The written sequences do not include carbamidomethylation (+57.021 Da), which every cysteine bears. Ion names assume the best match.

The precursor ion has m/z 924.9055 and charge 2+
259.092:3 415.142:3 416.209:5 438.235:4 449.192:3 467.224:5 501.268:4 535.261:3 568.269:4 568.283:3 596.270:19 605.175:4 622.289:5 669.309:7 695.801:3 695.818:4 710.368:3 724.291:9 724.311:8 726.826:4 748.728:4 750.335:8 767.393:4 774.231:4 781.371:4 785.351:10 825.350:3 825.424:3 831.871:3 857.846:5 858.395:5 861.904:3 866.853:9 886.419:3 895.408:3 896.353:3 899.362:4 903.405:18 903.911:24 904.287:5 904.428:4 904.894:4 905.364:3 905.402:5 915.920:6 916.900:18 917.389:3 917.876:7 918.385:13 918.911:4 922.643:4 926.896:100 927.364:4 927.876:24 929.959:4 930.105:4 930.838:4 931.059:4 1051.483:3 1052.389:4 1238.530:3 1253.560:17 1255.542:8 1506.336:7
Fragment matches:
y3+: 467.22
y4+: 568.27
y5+: 669.31
y7+: 899.36
y11+: 1253.56
y12++: 695.82
y13++: 724.31
b6+: 596.27
b8+: 750.34
a6+: 568.28
precursor-H2O++: 915.92
Suggested sequence: [+43.0058]-SGTLGHPGSLDDTTYER
Estimated confidence: 0.35
Alternatives: none close

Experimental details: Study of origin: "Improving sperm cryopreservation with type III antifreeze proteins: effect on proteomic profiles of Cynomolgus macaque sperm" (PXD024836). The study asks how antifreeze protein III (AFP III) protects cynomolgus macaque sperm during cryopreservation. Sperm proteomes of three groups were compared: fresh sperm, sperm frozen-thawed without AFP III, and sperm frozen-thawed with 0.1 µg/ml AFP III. Sample details: organism: Macaca fascicularis; material: sperm. The sample was digested using trypsin. The mass spectrometer used for acquisition was timsTOF Pro.